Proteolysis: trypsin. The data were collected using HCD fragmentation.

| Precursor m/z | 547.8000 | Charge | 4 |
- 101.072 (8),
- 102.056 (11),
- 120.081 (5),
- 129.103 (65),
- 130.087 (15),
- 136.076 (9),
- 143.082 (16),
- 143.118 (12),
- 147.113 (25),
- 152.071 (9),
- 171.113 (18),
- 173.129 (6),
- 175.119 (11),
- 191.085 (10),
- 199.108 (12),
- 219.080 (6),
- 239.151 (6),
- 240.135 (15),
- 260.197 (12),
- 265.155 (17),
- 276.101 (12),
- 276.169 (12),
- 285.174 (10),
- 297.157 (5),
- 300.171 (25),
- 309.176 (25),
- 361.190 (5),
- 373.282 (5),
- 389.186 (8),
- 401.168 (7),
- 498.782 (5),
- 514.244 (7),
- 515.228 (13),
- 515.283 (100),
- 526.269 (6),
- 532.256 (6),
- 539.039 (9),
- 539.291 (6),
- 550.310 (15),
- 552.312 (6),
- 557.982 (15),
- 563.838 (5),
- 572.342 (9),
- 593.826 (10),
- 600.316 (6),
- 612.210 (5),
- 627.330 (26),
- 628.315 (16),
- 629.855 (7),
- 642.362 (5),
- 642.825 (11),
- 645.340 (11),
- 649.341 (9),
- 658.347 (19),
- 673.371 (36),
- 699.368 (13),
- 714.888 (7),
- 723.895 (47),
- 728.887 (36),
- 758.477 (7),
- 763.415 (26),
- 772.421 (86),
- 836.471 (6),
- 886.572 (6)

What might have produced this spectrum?
QKSMGLPTSDEQKKQEILK (90%)

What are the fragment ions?
101.072 = a1, 102.056 = E immonium, 129.103 = y1-18, 130.087 = y1-17, 143.118 = int. GL-28, 147.113 = y1, 171.113 = int. GL, 191.085 = int. SM-28, 199.108 = int. PT, 219.080 = int. SM, 239.151 = b2-18, 240.135 = b2-17, 260.197 = y2, 276.101 = int. SMG, 373.282 = y3, 389.186 = int. SMGL, 401.168 = int. PTSD, 514.244 = b5-18, 515.228 = b5-17, 515.283 = y13^3+, 532.256 = b5, 572.342 = y9^2+, 627.330 = b6-18, 628.315 = b6-17, 629.855 = y10^2+, 645.340 = b6, 673.371 = y11^2+, 714.888 = y12-18^2+, 723.895 = y12^2+, 758.477 = y6, 763.415 = y13-18^2+, 772.421 = y13^2+, 886.572 = y7

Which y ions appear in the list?
y1, y2, y3, y6, y7, y9, y10, y11, y12 and y13.

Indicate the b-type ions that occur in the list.
b5 and b6.

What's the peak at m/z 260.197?
That's y2 at m/z 260.197, in other words the last 2 residues (LK), charge 1+.

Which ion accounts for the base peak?
The peak at m/z 515.283 belongs to y13^3+, i.e. the last 13 residues (PTSDEQKKQEILK), charge 3+.